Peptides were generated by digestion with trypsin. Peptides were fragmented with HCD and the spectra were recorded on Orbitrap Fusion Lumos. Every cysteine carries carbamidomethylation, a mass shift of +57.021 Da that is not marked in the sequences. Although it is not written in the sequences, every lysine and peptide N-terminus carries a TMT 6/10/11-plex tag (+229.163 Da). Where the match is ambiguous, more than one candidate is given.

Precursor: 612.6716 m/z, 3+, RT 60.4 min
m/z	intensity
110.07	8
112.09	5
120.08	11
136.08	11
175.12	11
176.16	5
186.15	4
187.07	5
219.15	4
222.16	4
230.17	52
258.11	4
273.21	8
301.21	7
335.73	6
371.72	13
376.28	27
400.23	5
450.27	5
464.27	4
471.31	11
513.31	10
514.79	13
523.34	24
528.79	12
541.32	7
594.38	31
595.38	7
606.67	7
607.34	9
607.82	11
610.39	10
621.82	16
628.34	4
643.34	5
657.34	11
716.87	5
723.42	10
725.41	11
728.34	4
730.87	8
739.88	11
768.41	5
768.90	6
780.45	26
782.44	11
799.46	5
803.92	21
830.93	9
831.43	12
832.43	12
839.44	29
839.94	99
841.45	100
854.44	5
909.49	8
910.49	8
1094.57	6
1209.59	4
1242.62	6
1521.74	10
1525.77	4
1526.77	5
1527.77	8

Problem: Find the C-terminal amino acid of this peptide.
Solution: The residue is lysine (K).

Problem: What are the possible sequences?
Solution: AGLRDGQEGEAFK, almost certain, 99%

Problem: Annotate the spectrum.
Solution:
  376.28 y1
  523.34 y2
  594.38 y3
  723.42 y4
  780.45 y5
  909.49 y6
  1094.57 y8
  1209.59 y9
  768.41 y12^2
  301.21 b1
  471.31 b3
  371.72 b5^2
  799.46 b6
  400.23 b6^2
  464.27 b7^2
  528.79 b8^2
  1242.62 b10
  621.82 b10^2
  657.34 b11^2
  730.87 b12^2
  610.39 b4-NH3
  725.41 b5-NH3
  782.44 b6-NH3
  910.49 b7-NH3
  273.21 a1
  606.67 parent-H2O^3
  258.11 int(GEA)
  112.09 R-NH3 immonium
  120.08 F immonium
  230.17 cleaved tag
  595.38 y3 13C
  768.90 y12^2 13C

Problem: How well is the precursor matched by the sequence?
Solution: A theoretical m/z of 612.6720 puts the error at -0.7 ppm.